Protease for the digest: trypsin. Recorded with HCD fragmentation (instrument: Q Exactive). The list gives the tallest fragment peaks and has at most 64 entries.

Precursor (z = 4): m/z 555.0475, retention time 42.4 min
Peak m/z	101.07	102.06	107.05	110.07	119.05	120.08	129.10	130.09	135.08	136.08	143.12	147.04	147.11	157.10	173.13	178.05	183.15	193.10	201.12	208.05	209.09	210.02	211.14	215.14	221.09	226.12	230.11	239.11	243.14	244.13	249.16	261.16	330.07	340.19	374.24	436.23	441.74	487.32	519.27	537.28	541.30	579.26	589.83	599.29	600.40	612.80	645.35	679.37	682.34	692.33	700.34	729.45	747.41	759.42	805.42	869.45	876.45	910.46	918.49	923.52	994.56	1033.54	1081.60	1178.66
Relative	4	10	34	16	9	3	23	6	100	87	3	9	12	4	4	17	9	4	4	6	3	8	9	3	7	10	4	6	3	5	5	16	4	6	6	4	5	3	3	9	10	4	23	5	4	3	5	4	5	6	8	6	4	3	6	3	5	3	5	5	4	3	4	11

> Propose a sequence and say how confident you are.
{"YGLQHTPLEPSAGHELLLNK": "99%"}

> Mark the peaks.
147.11 is y_1 +K, 261.16 is y_2 +N, 374.24 is y_3 +L, 487.32 is y_4 +L, 600.40 is y_5 +L, 729.45 is y_6 +E, 923.52 is y_8 +GH, 994.56 is y_9 +A, 1081.60 is y_10 +S, 541.30 is y_10^2+, 1178.66 is y_11 +P, 589.83 is y_11^2+, 759.42 is y_14^2+ +PLE, 221.09 is b_2 +YG, 599.29 is b_5 +LQH, 700.34 is b_6 +T, 910.46 is b_8 +PL, 129.10 is y_1-H2O, 130.09 is y_1-NH3, 244.13 is y_2-NH3, 645.35 is y_12-H2O^2+, 682.34 is b_6-H2O, 193.10 is a_2, 183.15 is internal PL-CO, 211.14 is internal PL, 215.14 is internal LE-CO, 239.11 is internal HT, 243.14 is internal LE, 340.19 is internal PLE, 436.23 is internal GLQH, 579.26 is internal PSAGHE, 101.07 is immonium Q, 102.06 is immonium E, 110.07 is immonium H, 136.08 is immonium Y

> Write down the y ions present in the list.
y1, y2, y3, y4, y5, y6, y8, y9, y10, y11 and y14.